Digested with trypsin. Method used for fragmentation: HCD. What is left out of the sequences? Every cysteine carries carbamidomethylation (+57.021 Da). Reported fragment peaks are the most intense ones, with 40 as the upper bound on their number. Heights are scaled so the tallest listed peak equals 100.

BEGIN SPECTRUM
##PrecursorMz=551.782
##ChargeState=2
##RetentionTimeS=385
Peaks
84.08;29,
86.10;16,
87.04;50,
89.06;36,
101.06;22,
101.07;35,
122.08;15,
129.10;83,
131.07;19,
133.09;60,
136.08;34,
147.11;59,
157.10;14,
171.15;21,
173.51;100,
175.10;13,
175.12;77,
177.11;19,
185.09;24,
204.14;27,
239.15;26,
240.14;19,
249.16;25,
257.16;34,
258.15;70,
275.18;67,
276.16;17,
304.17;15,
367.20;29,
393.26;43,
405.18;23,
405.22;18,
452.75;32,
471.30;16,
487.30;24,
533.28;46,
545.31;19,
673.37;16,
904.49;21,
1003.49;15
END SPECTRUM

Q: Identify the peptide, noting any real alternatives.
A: VSNEQAAQQK
Confidence in the match: 99%
Not ruled out: none

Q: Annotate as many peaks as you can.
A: K-NH3 immonium = 84.08, Q immonium = 101.07, y1-H2O = 129.10, y1 = 147.11, y2-H2O = 257.16, y2-NH3 = 258.15, y2 = 275.18, y5 = 545.31, y6 = 673.37, y9 = 1003.49

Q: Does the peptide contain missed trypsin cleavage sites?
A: None were missed.

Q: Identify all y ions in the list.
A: y1, y2, y5, y6 and y9.

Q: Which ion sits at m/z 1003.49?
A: Assignment for m/z 1003.49: y9, i.e. the last 9 residues (SNEQAAQQK), charge 1+.